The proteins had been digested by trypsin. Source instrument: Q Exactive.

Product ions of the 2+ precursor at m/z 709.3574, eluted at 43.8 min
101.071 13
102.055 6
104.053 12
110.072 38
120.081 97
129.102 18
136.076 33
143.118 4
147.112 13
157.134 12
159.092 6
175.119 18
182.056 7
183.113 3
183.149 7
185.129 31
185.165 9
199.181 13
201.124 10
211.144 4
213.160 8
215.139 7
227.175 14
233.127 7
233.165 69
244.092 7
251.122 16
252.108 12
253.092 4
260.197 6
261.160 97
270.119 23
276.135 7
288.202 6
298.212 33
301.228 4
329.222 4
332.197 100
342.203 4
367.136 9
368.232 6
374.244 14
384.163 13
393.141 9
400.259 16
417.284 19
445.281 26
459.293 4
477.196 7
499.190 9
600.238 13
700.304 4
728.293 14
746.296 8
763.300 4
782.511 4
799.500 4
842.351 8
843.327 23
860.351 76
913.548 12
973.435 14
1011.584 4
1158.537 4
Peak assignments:
imm. H	110.072
imm. F	120.081
imm. Y	136.076
int(LA-CO)	157.134
int(LP-CO)	183.149
int(LA)	185.129
int(LL-CO)	199.181
int(LP)	211.144
int(LL)	227.175
a(2)	233.165
y(2)-H2O	252.108
y(2)-NH3	253.092
b(2)	261.160
y(2)	270.119
int(LAL)	298.212
b(3)	332.197
y(3)-NH3	367.136
y(3)	384.163
a(4)	417.284
b(4)	445.281
int(PYTD)	477.196
y(4)	499.190
y(5)	600.238
y(6)	763.300
y(7)-NH3	843.327
y(7)	860.351
y(8)	973.435
Candidate: FLALLPYTDNHN (0.99)
Modifications: none
Matched intensity: 72%
Bonds covered: 9 of 11
Neutral mass: 1416.700 Da
Order not shown by the fragments: F1-L2, H11-N12